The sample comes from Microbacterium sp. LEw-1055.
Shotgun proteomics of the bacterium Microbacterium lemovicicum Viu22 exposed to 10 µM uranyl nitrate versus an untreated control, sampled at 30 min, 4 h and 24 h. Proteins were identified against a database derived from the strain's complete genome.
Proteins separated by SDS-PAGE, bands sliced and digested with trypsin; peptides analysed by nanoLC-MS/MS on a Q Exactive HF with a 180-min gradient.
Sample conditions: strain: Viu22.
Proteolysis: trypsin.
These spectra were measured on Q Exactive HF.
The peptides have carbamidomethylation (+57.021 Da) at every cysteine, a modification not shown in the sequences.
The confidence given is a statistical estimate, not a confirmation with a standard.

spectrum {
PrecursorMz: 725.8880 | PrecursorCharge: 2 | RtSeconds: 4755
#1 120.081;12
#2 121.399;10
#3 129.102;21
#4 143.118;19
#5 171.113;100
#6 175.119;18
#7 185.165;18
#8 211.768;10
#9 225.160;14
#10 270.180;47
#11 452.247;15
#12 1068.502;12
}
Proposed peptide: VAVIGAGSWGTTFGK [90%]
Mods: none
Molecular formula: C67H103N17O19
Explained intensity: 76%
Bonds covered: 4 of 14
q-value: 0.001
Measured neutral mass: 1449.761 Da
Fragment annotation: 452.247 (y4), 1068.502 (y11), 171.113 (b2 +VA), 270.180 (b3 +V), 129.102 (y1-H2O), 143.118 (a2), 120.081 (F immonium)